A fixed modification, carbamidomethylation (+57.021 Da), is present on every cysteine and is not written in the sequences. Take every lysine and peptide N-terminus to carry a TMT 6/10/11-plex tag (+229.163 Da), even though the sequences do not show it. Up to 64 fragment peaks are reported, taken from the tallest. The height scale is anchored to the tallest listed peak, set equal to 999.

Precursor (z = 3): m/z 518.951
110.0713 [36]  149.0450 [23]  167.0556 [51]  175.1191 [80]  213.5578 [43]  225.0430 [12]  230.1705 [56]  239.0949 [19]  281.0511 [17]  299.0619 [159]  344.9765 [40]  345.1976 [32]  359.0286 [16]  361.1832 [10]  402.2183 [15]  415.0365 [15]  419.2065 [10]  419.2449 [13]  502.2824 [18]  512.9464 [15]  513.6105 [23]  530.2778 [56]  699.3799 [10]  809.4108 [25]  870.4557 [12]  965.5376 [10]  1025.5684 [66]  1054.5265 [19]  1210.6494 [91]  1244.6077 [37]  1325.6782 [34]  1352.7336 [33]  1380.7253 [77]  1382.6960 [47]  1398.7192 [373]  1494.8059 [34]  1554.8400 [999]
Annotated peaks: precursor 1554.8400; y9 1210.6494; y1 175.1191; b9 1380.7253; y7 1025.5684; b3 530.2778; cleaved tag 230.1705; immonium H 110.0713; a9 1352.7336; b1 345.1976; a3 502.2824; precursor-H2O^3 512.9464; b2 402.2183; y5-H2O^2 419.2449; b6^2 419.2065; y3 361.1832
Peptide call: DGQP(ox)GHKGER (likely)
Measured neutral mass: 1553.831 Da

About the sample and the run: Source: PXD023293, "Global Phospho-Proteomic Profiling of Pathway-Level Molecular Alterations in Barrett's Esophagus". The sample was prepared from Homo sapiens. Enzyme: trypsin. The measurements were made on Q Exactive HF-X. The peak lists were processed by MaxQuant, which moves fragments of known charge to their 1+ m/z.